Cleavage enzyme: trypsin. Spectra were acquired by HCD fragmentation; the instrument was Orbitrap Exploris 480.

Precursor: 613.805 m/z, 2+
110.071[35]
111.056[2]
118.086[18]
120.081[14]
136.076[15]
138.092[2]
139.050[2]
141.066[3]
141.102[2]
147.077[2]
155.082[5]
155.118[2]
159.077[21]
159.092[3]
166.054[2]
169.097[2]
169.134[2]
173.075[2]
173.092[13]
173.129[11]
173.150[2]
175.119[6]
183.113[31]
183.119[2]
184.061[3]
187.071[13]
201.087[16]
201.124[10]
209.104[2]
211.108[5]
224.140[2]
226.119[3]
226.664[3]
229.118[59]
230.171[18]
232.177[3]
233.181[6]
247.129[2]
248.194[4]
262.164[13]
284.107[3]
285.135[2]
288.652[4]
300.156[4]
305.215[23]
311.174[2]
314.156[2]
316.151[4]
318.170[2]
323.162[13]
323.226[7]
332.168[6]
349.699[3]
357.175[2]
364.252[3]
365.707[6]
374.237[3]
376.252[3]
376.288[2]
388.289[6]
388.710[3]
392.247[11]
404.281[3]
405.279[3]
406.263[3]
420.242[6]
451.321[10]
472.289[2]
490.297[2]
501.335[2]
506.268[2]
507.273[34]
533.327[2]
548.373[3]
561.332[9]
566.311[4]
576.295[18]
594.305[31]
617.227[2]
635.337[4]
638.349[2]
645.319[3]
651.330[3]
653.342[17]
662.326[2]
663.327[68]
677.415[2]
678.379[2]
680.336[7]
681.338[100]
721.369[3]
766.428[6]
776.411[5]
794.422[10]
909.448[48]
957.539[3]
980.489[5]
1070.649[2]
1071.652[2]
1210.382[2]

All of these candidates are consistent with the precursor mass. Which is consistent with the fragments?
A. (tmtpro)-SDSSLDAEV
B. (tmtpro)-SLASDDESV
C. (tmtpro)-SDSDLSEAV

Pick A, (tmtpro)-SDSSLDAEV.

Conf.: secure
Peak assignments: y1 118.09; internal DA-CO 159.08; internal AE-CO 173.09; internal SL-CO 173.13; internal SL-H2O 183.11; internal DA 187.07; internal AE 201.09; internal SL 201.12; y2-H2O 229.12; y2 247.13; y3-H2O 300.16; intact tag 305.22; internal SLD 316.15; y3 318.17; a1 364.25; b1 392.25; b2 507.27; a3 566.31; b3-H2O 576.30; b3 594.31; a4 653.34; b4-H2O 663.33; b4 681.34; a5 766.43; b5-H2O 776.41; b5 794.42; b6 909.45; b7 980.49